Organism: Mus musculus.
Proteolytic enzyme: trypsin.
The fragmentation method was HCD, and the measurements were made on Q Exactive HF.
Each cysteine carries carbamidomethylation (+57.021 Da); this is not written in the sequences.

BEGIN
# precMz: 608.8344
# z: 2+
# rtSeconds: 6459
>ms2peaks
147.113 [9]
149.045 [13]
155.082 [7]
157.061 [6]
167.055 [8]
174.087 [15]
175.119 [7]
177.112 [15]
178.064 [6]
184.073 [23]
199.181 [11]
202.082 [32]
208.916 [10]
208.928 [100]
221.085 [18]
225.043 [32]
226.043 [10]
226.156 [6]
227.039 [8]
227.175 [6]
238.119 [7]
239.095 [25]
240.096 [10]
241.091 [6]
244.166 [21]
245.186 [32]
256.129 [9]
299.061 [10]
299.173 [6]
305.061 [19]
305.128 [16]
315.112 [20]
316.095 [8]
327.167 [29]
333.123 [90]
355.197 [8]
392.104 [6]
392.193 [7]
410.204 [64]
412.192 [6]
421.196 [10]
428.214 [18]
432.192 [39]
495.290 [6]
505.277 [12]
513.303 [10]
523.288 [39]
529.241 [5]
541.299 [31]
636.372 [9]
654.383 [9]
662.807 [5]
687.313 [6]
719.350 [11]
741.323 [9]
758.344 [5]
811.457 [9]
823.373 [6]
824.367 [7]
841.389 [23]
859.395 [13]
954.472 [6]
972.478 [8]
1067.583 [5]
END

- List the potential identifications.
  NSMVPSAATLII (secure)

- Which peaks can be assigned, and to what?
  245.19 [y2+]; 202.08 [b2+]; 333.12 [b3+]; 432.19 [b4+]; 529.24 [b5+]; 687.31 [b7+]; 758.34 [b8+]; 859.40 [b9+]; 972.48 [b10+]; 227.18 [y2-H2O+]; 184.07 [b2-H2O+]; 315.11 [b3-H2O+]; 316.10 [b3-NH3+]; 741.32 [b8-NH3+]; 841.39 [b9-H2O+]; 954.47 [b10-H2O+]; 174.09 [a2+]; 305.13 [a3+]; 238.12 [internal PSA-H2O]; 256.13 [internal PSA]; 327.17 [internal PSAA]; 355.20 [internal VPSA]; 428.21 [internal PSAAT]; 541.30 [internal PSAATL]

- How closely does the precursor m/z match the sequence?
  Theory gives m/z 608.8339; the error is then +0.8 ppm.

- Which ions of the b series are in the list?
  b2, b3, b4, b5, b7, b8, b9 and b10.

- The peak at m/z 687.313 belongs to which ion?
  The signal at m/z 687.313 is annotated b7+: the first 7 residues (NSMVPSA), charge 1+.